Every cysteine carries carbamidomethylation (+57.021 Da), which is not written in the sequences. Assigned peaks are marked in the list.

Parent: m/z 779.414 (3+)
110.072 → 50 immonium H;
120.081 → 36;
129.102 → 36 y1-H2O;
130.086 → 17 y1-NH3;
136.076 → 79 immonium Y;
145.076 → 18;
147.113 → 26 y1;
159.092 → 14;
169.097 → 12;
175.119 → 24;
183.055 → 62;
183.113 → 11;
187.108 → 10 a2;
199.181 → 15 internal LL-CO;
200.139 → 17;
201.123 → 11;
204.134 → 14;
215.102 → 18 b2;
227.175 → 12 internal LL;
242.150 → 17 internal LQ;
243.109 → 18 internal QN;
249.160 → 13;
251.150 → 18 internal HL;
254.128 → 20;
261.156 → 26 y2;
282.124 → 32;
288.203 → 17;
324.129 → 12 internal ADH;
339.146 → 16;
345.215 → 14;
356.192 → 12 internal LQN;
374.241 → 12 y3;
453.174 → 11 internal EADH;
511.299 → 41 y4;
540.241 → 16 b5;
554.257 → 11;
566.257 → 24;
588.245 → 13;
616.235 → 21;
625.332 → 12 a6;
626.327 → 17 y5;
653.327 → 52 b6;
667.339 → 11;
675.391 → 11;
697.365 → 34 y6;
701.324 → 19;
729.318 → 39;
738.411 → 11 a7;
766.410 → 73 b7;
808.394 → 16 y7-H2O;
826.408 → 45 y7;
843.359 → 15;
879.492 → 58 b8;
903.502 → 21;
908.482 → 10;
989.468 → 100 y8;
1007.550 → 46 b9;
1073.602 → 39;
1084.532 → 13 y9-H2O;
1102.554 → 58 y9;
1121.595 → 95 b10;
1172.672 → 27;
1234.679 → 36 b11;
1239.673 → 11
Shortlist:
1. VDSTHLLLQNLLYEADHLNK: very high, 99%
Modifications: none | Monoisotopic mass: 2335.2172 Da | Explained intensity: 65% | Backbone bonds with an ion: 16 of 19 | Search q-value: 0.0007 | Order not fixed by the main ion series: V1-D2, S3-H5

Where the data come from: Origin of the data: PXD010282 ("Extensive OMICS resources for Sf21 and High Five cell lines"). The study's record names Spodoptera frugiperda and Trichoplusia ni. The sample: strain: Sf21; material: cells; extract: tryptic peptides, high pH reversed-phase prefractionated; method: MaxQuant Andromeda peak list, HCD FTMS. Proteolysis was carried out with trypsin. The software merged each recognised isotope cluster into one peak at charge 1.